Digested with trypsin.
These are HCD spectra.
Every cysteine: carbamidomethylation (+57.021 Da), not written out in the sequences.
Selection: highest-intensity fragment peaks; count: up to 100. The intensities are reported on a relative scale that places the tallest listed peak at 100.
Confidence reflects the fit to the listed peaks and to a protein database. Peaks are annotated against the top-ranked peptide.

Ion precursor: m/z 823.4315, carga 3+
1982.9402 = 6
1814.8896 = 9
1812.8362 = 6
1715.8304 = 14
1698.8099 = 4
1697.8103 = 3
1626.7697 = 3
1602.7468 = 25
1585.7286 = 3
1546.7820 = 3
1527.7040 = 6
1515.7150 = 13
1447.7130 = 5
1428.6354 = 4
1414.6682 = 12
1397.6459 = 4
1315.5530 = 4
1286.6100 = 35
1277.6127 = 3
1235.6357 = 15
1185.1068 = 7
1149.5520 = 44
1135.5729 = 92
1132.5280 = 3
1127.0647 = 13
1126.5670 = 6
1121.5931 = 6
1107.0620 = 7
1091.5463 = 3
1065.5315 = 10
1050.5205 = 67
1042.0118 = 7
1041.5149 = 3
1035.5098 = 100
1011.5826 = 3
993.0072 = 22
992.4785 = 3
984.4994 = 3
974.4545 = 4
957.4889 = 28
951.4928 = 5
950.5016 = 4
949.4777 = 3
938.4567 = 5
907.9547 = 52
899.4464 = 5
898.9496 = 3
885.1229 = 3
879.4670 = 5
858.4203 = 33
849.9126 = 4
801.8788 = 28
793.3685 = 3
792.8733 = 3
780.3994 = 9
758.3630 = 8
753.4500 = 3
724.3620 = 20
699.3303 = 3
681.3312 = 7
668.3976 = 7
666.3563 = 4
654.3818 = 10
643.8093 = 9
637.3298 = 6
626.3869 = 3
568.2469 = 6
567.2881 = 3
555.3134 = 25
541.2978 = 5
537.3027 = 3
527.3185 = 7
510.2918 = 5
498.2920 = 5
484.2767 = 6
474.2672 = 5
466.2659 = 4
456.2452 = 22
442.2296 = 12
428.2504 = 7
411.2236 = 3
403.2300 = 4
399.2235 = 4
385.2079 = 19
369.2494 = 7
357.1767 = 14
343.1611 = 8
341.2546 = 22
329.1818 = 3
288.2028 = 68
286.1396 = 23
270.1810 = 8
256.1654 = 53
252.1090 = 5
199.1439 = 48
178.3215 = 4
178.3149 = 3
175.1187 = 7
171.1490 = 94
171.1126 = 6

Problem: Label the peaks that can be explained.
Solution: 171.11 = internal-GI; 171.15 = a2; 175.12 = y1; 199.14 = b2; 252.11 = internal-HN; 256.17 = b3; 270.18 = internal-VGI; 286.14 = internal-GID; 288.20 = y2; 341.25 = a4; 357.18 = internal-GIDA; 369.25 = b4; 385.21 = internal-VGID; 399.22 = internal-IDAV; 403.23 = y3; 466.27 = b5-H2O; 474.27 = y4; 484.28 = b5; 527.32 = a6; 537.30 = b6-H2O; 555.31 = b6; 626.39 = a7; 637.33 = y5; 643.81 = y11^2; 654.38 = b7; 699.33 = y12-NH3^2; 724.36 = y6; 753.45 = b8; 758.36 = y13^2; 792.87 = y14-H2O^2; 793.37 = y14-NH3^2; 801.88 = y14^2; 849.91 = y15-NH3^2; 858.42 = y15^2; 898.95 = y16-H2O^2; 899.45 = y16-NH3^2; 907.95 = y16^2; 938.46 = y8; 957.49 = y17^2; 984.50 = y18-NH3^2; 993.01 = y18^2; 1035.51 = y9; 1041.51 = y19-H2O^2; 1042.01 = y19-NH3^2; 1050.52 = y19^2; 1107.06 = y20^2; 1126.57 = y21-H2O^2; 1127.06 = y21-NH3^2; 1132.53 = y10-NH3; 1135.57 = y21^2; 1149.55 = y10; 1185.11 = y22^2; 1286.61 = y11; 1397.65 = y12-NH3; 1414.67 = y12; 1515.72 = y13; 1585.73 = y14-NH3; 1602.75 = y14; 1697.81 = y15-H2O; 1698.81 = y15-NH3; 1715.83 = y15; 1814.89 = y16

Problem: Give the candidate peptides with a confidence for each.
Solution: VVGIDAVVLSTQHNPDVSYADLR, 99%

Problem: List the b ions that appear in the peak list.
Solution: b2, b3, b4, b5, b6, b7 and b8.

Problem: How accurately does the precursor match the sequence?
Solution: Error in ppm: +0.8 (calculated m/z 823.4308).

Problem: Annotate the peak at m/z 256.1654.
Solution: For m/z 256.1654, the assignment is b3: the first 3 residues (VVG), charge 1+.